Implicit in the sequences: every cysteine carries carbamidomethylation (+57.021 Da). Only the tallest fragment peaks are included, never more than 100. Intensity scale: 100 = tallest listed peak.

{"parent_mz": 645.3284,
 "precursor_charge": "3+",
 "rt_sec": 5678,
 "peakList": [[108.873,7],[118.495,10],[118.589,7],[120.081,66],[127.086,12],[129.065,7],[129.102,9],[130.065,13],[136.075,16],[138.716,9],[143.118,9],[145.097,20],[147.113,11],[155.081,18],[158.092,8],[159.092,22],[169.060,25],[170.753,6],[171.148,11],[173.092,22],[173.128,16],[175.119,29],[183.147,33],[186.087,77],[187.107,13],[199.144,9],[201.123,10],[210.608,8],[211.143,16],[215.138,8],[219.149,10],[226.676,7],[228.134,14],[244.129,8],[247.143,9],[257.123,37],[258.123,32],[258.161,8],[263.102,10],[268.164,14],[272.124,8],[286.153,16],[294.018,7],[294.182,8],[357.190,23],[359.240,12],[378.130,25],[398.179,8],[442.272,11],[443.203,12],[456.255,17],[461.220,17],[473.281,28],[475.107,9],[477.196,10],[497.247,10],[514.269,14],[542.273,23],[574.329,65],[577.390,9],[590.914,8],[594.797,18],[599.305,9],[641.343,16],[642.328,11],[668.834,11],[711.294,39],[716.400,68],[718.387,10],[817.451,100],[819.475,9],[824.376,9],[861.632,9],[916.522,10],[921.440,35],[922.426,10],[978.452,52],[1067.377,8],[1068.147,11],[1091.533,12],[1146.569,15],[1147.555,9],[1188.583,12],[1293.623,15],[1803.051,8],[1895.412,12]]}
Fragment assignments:
y8: 817.451
b2: 186.087
y7: 716.400
imm. F: 120.081
y5: 574.329
b3: 257.123
int AW: 258.123
y1: 175.119
y4: 473.281
int FDD: 378.130
b2-NH3: 169.060
b5: 542.273
int AWV: 357.190
imm. W: 159.092
int TA: 173.092
int TA-CO: 145.097
int TA-H2O: 155.081
y4-NH3: 456.255
int WV: 286.153
b6: 641.343
int VT-CO: 173.128
y11: 1146.569
y12: 1293.623
b4: 443.203
y3: 359.240
int VV-CO: 171.148
int VFDD: 477.196
int FD: 263.102
int VT: 201.123
int VF-CO: 219.149
y9: 916.522
int VV: 199.144
int VF: 247.143
a2: 158.092
int TAA: 244.129
int WV-CO: 258.161
Candidate sequences:
#1 GQAWVVFDDVTAATNALR | firm
Monoisotopic mass: 1932.9694 Da; Matched intensity: 59%; Backbone bonds with an ion: 13 of 17; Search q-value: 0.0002; Protein match: RRM domain-containing protein (AXG93_3352s1020, A0A176VE80); Position in protein: 52-69; Taxon: Marchantia polymorpha

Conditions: The sample analysed here came from Marchantia polymorpha. Sample conditions: run type: fraction series; material: thallus with rhizoids; pooled conditions: Tak-1, Tak-2, Mpfer-1, Mpmri-1; extract: strong cation exchange fractionation; fraction: SCX fraction 7. Proteolytic enzyme: trypsin. MS/MS on Q Exactive Plus, fragmentation by HCD.